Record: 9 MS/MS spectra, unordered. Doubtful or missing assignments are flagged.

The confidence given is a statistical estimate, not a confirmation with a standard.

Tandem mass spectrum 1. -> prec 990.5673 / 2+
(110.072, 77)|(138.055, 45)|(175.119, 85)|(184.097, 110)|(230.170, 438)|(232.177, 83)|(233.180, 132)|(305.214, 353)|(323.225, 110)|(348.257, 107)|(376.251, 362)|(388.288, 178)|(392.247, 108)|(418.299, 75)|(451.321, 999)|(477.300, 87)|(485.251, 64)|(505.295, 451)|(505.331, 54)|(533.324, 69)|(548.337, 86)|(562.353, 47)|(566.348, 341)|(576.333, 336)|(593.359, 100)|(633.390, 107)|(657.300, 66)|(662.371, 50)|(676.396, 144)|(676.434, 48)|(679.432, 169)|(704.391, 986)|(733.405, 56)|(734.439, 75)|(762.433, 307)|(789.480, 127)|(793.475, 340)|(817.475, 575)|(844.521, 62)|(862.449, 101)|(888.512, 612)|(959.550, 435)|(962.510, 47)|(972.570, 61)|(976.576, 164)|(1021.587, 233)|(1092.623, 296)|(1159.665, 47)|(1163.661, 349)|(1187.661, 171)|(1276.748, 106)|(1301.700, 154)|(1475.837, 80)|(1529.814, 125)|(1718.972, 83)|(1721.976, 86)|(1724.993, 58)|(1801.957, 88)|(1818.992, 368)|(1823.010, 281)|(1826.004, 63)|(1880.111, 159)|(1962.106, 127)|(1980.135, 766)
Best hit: (tmtpro)-AEAQIAAK(succ)NLDK(tmtpro)
Match probability: 0.90
Not ruled out: none in contention
Precursor error: +0.8 ppm | Intensity explained: 68% | Measured neutral mass: 1979.120 Da | Order not fixed by the main ion series: none
Peaks accounted for:
  305.214 whole tag
  348.257 a1
  376.251 b1
  451.321 y1
  477.300 a2
  505.295 b2
  548.337 a3
  566.348 y2
  576.333 b3
  676.396 a4
  679.432 y3
  704.391 b4
  789.480 a5
  793.475 y4
  817.475 b5
  888.512 b6
  959.550 b7
  1021.587 y5
  1092.623 y6
  1159.665 a8
  1163.661 y7
  1187.661 b8
  1276.748 y8
  1301.700 b9
  1475.837 y10
  1529.814 b11
  1980.135 precursor

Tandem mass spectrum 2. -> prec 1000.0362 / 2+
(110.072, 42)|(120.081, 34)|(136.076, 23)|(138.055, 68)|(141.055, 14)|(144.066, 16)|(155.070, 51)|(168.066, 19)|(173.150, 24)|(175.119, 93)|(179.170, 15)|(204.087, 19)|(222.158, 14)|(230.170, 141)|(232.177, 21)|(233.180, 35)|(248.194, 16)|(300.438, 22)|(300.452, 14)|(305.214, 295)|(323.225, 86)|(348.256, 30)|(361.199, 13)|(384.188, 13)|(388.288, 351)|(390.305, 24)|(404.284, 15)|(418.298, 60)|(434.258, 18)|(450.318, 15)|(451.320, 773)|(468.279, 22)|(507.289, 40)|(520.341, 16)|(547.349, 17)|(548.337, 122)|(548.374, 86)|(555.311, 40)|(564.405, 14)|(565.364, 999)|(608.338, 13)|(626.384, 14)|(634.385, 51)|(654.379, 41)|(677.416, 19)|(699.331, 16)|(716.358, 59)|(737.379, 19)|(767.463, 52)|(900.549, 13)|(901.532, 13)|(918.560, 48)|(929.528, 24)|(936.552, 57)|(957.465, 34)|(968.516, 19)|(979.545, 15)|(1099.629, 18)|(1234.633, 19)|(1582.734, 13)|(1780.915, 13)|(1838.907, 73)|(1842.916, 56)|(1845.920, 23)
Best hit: (tmtpro)-W(ox)TEYGLTFTEK(tmtpro)
Match probability: 0.90
Not ruled out: none in contention
Precursor error: -0.8 ppm | Intensity explained: 29% | Measured neutral mass: 1998.058 Da | Order not fixed by the main ion series: T7-E10
Peaks accounted for:
  120.081 imm. F
  136.076 imm. Y
  305.214 whole tag
  451.320 y1
  507.289 b1
  608.338 b2
  737.379 b3
  929.528 y5
  957.465 b5
  1099.629 y7

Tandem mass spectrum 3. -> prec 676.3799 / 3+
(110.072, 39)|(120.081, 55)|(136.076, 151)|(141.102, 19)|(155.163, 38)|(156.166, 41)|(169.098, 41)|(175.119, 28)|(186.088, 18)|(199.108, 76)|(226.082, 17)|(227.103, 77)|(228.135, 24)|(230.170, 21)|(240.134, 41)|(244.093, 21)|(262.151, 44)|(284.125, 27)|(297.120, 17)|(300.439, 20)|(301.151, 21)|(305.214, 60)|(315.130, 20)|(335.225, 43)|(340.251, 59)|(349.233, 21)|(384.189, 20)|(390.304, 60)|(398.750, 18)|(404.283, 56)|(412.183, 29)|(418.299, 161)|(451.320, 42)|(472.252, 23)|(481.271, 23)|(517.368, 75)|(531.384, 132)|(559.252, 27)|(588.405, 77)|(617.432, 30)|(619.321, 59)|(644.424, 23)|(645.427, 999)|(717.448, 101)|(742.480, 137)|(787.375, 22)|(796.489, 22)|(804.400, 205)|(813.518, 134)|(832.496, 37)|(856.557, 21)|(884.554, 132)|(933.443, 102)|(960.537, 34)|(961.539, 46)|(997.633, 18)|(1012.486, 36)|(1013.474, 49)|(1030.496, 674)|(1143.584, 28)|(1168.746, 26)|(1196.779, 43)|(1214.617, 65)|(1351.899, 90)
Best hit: (tmtpro)-ILNPAAIPEGQFID(-h2o)SR
Match probability: 0.85
Not ruled out: none in contention
Precursor error: +0.3 ppm | Intensity explained: 76% | Measured neutral mass: 2026.118 Da | Order not fixed by the main ion series: G10-Q11, I13-D14
Peaks accounted for:
  120.081 imm. F
  141.102 int(PA-CO)
  169.098 int(PA)
  175.119 y1
  186.088 int(GQ)
  199.108 int(PE-CO)
  227.103 int(PE)
  228.135 int(LN)
  240.134 int(PAA)
  262.151 y2
  284.125 int(PEG)
  297.120 int(EGQ-H2O)
  305.214 whole tag
  315.130 int(EGQ)
  390.304 a1
  412.183 int(PEGQ)
  418.299 b1
  472.252 y4
  531.384 b2
  559.252 int(PEGQF)
  617.432 a3
  619.321 y5
  645.427 b3
  742.480 b4
  787.375 y7-NH3
  796.489 b5-NH3
  804.400 y7
  813.518 b5
  856.557 a6
  884.554 b6
  933.443 y8
  997.633 b7
  1012.486 y9-H2O
  1013.474 y9-NH3
  1030.496 y9
  1143.584 y10
  1214.617 y11

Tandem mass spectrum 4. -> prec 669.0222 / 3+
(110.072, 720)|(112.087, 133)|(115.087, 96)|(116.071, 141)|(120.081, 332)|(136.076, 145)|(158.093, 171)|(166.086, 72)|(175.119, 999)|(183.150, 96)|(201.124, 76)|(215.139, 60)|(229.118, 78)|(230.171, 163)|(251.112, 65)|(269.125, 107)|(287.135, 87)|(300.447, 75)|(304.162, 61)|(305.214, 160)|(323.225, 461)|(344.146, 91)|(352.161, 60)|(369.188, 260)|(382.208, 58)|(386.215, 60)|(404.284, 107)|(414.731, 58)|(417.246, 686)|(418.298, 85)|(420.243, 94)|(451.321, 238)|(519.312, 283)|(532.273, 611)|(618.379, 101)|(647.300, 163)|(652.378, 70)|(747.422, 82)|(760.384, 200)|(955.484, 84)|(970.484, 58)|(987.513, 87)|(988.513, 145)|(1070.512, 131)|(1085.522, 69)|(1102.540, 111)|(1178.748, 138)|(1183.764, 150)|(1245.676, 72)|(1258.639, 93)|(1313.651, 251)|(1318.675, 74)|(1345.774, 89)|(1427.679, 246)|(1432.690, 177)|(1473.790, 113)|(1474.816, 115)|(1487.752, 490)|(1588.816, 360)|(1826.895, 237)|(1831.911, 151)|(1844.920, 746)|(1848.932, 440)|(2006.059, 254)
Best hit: (tmtpro)-VDVERDNLLDDLQ(deam)R
Match probability: 0.99
Not ruled out: none in contention
Precursor error: -0.0 ppm | Intensity explained: 39% | Measured neutral mass: 2004.045 Da | Order not fixed by the main ion series: N7-L8
Peaks accounted for:
  112.087 imm. R-NH3
  158.093 y1-NH3
  175.119 y1
  287.135 y2-NH3
  304.162 y2
  305.214 whole tag
  344.146 int(DVE)
  404.284 b1
  417.246 y3
  519.312 b2
  532.273 y4
  618.379 b3
  647.300 y5
  747.422 b4
  760.384 y6
  970.484 y8-NH3
  987.513 y8
  1085.522 y9-NH3
  1102.540 y9
  1245.676 b8
  1258.639 y10
  1473.790 b10
  1588.816 b11

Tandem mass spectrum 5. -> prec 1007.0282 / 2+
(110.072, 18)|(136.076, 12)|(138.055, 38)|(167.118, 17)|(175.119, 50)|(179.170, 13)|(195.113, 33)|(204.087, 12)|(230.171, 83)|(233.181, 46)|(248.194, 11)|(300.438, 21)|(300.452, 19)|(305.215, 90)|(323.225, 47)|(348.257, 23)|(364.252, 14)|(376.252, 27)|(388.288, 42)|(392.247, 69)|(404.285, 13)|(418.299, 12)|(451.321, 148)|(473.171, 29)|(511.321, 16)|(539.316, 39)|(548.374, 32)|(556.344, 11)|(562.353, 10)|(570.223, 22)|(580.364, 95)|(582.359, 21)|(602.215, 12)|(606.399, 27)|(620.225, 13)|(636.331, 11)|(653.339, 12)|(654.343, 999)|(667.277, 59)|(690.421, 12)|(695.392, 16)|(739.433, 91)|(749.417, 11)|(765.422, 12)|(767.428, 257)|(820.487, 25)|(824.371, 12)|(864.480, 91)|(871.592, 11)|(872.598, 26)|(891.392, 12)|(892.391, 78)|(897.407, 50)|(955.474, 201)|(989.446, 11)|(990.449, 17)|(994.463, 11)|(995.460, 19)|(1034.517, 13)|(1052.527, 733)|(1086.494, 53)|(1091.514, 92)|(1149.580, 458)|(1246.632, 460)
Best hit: (tmtpro)-SFDIPPPPM(diox)DEK(tmtpro)
Match probability: 0.90
Not ruled out: none in contention
Precursor error: -0.2 ppm | Intensity explained: 79% | Measured neutral mass: 2012.042 Da | Order not fixed by the main ion series: P8-M9
Peaks accounted for:
  167.118 int(PP-CO)
  195.113 int(PP)
  305.215 whole tag
  364.252 a1
  392.247 b1
  451.321 y1
  473.171 int(PPM(diox)D)
  511.321 a2
  539.316 b2
  562.353 y2-H2O
  570.223 int(PPPM(diox)D)
  580.364 y2
  602.215 int(PPM(diox)DE)
  636.331 b3-H2O
  654.343 b3
  667.277 int(PPPPM(diox)D)
  695.392 y3
  739.433 a4
  749.417 b4-H2O
  767.428 b4
  864.480 b5
  955.474 y5
  1034.517 y6-H2O
  1052.527 y6
  1149.580 y7
  1246.632 y8

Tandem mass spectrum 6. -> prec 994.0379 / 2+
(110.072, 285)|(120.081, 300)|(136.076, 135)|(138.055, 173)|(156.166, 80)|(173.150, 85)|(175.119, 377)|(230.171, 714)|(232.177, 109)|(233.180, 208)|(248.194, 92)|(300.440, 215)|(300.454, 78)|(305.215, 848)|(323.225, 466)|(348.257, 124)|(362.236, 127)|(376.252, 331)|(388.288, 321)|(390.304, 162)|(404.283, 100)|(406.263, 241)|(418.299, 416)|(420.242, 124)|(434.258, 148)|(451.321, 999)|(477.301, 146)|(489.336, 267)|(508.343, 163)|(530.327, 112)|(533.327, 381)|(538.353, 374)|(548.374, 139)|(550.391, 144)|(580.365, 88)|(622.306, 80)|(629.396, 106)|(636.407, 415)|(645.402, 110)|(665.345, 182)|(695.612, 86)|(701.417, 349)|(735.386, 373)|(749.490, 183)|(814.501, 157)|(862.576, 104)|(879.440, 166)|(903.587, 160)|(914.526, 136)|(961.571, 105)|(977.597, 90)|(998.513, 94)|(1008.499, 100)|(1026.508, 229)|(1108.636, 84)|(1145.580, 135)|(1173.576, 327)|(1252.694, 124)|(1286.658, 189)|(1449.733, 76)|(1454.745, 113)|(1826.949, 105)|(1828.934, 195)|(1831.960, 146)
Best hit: (tmtpro)-LDSDGSFFLYSK(tmtpro)
Match probability: 0.99
Not ruled out: none in contention
Precursor error: +0.9 ppm | Intensity explained: 45% | Measured neutral mass: 1986.061 Da | Order not fixed by the main ion series: S3-D4, G5-S6
Peaks accounted for:
  120.081 imm. F
  136.076 imm. Y
  305.215 whole tag
  390.304 a1
  418.299 b1
  451.321 y1
  533.327 b2
  538.353 y2
  701.417 y3
  735.386 b4
  814.501 y4
  879.440 b6
  961.571 y5
  998.513 a7
  1008.499 b7-H2O
  1026.508 b7
  1108.636 y6
  1145.580 a8
  1173.576 b8
  1252.694 y8
  1286.658 b9
  1449.733 b10
  1454.745 y10

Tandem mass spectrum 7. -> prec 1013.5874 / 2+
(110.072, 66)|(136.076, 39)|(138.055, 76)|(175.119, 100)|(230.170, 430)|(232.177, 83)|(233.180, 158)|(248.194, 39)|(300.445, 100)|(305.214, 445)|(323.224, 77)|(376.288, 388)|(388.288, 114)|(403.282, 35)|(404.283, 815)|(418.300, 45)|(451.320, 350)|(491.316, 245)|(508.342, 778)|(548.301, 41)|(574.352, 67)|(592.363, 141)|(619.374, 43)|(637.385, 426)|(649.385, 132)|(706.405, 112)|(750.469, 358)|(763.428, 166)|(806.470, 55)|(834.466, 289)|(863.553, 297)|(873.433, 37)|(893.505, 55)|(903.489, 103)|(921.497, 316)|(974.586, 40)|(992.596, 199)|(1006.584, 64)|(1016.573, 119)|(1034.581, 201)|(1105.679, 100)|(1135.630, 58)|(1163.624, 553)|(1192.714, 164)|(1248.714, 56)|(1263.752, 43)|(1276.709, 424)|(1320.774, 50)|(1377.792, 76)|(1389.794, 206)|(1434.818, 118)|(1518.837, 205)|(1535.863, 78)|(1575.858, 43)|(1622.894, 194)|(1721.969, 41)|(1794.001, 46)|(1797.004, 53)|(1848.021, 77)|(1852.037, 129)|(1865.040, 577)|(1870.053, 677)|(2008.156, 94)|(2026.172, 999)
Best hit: (tmtpro)-VSTGGGASLELLEGK(tmtpro)
Match probability: 0.99
Not ruled out: none in contention
Precursor error: -0.0 ppm | Intensity explained: 75% | Measured neutral mass: 2025.160 Da | Order not fixed by the main ion series: none
Peaks accounted for:
  305.214 whole tag
  376.288 a1
  404.283 b1
  451.320 y1
  491.316 b2
  508.342 y2
  574.352 b3-H2O
  592.363 b3
  619.374 y3-H2O
  637.385 y3
  649.385 b4
  706.405 b5
  750.469 y4
  763.428 b6
  806.470 a7
  834.466 b7
  863.553 y5
  893.505 a8
  903.489 b8-H2O
  921.497 b8
  974.586 y6-H2O
  992.596 y6
  1006.584 a9
  1016.573 b9-H2O
  1034.581 b9
  1105.679 y7
  1135.630 a10
  1163.624 b10
  1192.714 y8
  1248.714 a11
  1263.752 y9
  1276.709 b11
  1320.774 y10
  1377.792 y11
  1389.794 b12
  1434.818 y12
  1518.837 b13
  1535.863 y13
  1575.858 b14
  1622.894 y14
  2026.172 precursor

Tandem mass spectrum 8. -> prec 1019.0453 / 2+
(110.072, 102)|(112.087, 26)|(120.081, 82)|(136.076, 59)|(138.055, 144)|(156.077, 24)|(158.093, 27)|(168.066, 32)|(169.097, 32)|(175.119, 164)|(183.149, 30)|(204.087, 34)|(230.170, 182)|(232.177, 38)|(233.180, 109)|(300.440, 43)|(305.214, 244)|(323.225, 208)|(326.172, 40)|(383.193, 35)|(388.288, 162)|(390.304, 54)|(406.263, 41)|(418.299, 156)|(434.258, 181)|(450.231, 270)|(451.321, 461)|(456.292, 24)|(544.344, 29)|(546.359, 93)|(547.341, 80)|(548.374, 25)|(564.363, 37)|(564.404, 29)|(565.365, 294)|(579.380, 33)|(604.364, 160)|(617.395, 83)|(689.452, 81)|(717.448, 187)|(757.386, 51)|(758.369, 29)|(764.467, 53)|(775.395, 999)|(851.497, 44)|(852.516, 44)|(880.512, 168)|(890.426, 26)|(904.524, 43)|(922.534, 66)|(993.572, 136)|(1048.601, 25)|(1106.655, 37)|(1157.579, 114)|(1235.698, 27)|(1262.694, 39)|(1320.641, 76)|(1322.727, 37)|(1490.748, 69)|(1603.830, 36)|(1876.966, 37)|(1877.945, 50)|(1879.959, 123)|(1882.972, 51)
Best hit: (tmtpro)-ELGIYPAVDPLDSTSR
Match probability: 0.99
Not ruled out: none in contention
Precursor error: +0.5 ppm | Intensity explained: 51% | Measured neutral mass: 2036.076 Da | Order not fixed by the main ion series: P6-A7, P10-D12, S13-S15
Peaks accounted for:
  112.087 imm. R-NH3
  136.076 imm. Y
  158.093 y1-NH3
  169.097 int(PA)
  175.119 y1
  305.214 whole tag
  326.172 int(DPL)
  383.193 int(PAVD)
  406.263 a1
  434.258 b1
  450.231 y4
  547.341 b2
  604.364 b3
  689.452 a4
  717.448 b4
  757.386 y7-H2O
  758.369 y7-NH3
  775.395 y7
  852.516 a5
  880.512 b5
  890.426 y8
  1048.601 b7
  1157.579 y11
  1262.694 b9
  1320.641 y12
  1490.748 y14
  1603.830 y15

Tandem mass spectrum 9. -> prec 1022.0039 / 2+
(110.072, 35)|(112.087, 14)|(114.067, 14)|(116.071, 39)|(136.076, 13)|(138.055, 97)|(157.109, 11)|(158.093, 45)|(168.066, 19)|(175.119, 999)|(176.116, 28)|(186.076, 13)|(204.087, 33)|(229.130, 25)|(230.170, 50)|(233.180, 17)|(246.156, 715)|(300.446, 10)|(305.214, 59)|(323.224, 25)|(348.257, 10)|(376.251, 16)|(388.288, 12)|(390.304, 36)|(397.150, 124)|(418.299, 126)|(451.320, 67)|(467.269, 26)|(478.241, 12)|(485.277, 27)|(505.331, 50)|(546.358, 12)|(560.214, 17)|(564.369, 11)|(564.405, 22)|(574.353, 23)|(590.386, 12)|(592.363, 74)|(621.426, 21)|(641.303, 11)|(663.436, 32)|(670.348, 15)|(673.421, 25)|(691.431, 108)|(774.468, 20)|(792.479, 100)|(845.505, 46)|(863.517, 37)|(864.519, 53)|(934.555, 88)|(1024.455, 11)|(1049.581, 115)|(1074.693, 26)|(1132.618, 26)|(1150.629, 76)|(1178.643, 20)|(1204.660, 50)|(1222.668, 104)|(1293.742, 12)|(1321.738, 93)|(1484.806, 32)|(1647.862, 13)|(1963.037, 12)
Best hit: [+304.2071]-LSSVTAADTAVYYC[+47.9847]AR
Match probability: 0.40
Not ruled out: none in contention
Measured neutral mass: 2041.993 Da
Peaks accounted for:
  112.087 imm. R-NH3
  136.076 imm. Y
  157.109 y1-H2O
  158.093 y1-NH3
  175.119 y1
  229.130 y2-NH3
  246.156 y2
  305.214 whole tag
  390.304 a1
  397.150 y3
  418.299 b1
  505.331 b2
  560.214 y4
  564.369 a3
  574.353 b3-H2O
  592.363 b3
  663.436 a4
  673.421 b4-H2O
  691.431 b4
  774.468 b5-H2O
  792.479 b5
  845.505 b6-H2O
  863.517 b6
  934.555 b7
  1049.581 b8
  1132.618 b9-H2O
  1150.629 b9

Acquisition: Biological source: Homo sapiens. The peptides result from digestion with trypsin. The instrument was Q Exactive HF-X. Multiply charged fragments may be listed at their singly charged m/z, since the data were charge-deconvoluted.